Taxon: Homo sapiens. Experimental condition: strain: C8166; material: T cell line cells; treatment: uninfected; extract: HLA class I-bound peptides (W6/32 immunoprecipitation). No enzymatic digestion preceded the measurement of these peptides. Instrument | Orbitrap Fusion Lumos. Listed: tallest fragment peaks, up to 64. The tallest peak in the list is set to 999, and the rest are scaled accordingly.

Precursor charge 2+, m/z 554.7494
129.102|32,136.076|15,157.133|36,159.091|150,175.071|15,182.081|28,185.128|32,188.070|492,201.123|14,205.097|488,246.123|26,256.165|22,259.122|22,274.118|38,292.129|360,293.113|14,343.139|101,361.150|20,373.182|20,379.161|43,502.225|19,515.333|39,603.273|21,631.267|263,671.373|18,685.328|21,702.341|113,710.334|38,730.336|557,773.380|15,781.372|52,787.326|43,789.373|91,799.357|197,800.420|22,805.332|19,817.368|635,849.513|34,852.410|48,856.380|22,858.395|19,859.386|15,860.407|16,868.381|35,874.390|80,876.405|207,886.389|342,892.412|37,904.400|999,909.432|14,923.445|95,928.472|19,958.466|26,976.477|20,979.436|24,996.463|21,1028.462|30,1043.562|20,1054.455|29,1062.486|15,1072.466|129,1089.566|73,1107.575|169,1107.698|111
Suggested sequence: SEREEVSSW - 0.99
Formula: C46H69N13O19
Theoretical neutral mass: 1107.4833 Da
Bond coverage: 7 of 8
Protein: Eukaryotic translation initiation factor 3 subunit A (EIF3A, Q14152)
Position in protein: 1302-1310
Species: Homo sapiens
Residues the ladder does not order: S1-E2
Ion assignments:
b8 904.40
b7 817.37
b6 730.34
y1 205.10
y2 292.13
b8-H2O 886.39
b5 631.27
a8 876.41
b7-H2O 799.36
imm(W) 159.09
a6 702.34
a7 789.37
y3 379.16
y2-H2O 274.12
y7 892.41
a5 603.27
b3 373.18
y3-H2O 361.15
b4 502.23
int(SS) 175.07
Looks chimeric with: LSDKNIEQY (2+), giving y1 182.08, b2 201.12, b6 671.37, y7 909.43, b8 928.47, y8 996.46